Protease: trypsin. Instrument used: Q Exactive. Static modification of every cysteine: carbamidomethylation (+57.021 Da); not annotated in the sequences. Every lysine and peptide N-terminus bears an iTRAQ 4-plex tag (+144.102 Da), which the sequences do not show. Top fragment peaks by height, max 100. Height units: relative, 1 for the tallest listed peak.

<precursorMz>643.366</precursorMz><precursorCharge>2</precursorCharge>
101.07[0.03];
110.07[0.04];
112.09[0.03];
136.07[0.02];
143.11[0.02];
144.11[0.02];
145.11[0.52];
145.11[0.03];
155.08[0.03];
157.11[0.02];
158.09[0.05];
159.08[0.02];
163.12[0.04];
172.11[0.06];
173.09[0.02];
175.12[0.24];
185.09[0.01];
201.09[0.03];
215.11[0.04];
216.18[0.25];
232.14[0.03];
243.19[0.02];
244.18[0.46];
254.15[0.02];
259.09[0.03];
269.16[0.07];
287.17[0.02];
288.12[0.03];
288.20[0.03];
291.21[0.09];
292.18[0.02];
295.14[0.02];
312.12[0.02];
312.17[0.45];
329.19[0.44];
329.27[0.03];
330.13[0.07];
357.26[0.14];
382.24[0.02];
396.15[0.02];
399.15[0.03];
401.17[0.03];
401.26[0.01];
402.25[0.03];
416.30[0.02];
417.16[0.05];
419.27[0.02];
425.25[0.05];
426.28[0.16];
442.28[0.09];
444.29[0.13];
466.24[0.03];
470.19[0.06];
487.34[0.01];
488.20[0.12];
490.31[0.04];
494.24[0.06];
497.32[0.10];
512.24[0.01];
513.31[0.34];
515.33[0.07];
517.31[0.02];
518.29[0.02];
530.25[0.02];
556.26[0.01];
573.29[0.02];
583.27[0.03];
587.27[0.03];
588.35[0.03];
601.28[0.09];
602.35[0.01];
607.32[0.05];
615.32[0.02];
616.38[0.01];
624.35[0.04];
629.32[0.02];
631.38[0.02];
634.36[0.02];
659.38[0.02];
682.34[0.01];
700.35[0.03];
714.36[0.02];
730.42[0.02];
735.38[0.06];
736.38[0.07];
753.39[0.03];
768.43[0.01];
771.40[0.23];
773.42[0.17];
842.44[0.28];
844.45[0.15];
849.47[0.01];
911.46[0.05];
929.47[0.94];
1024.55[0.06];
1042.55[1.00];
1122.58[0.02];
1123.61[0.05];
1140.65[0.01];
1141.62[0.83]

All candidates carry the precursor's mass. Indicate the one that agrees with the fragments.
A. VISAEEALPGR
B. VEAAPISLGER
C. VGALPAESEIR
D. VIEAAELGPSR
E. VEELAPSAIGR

Chosen: A (VISAEEALPGR).

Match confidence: almost certain, 99%
Peak annotations:
175.12: y1
232.14: y2
329.19: y3
442.28: y4
513.31: y5
771.40: y7
842.44: y8
929.47: y9
1042.55: y10
244.18: b1
357.26: b2
444.29: b3
515.33: b4
773.42: b6
844.45: b7
157.11: y1-H2O
158.09: y1-NH3
215.11: y2-NH3
312.17: y3-NH3
425.25: y4-NH3
624.35: y6-H2O
753.39: y7-H2O
911.46: y9-H2O
1024.55: y10-H2O
426.28: b3-H2O
497.32: b4-H2O
216.18: a1
329.27: a2
416.30: a3
487.34: a4
634.36: p-H2O^2
155.08: int(PG)
159.08: int(SA)
173.09: int(AE-CO)
201.09: int(AE)
259.09: int(EE)
288.12: int(SAE)
312.12: int(AEE-H2O)
330.13: int(AEE)
401.17: int(AEEA)
417.16: int(SAEE)
112.09: Imm-R-NH3
145.11: intact tag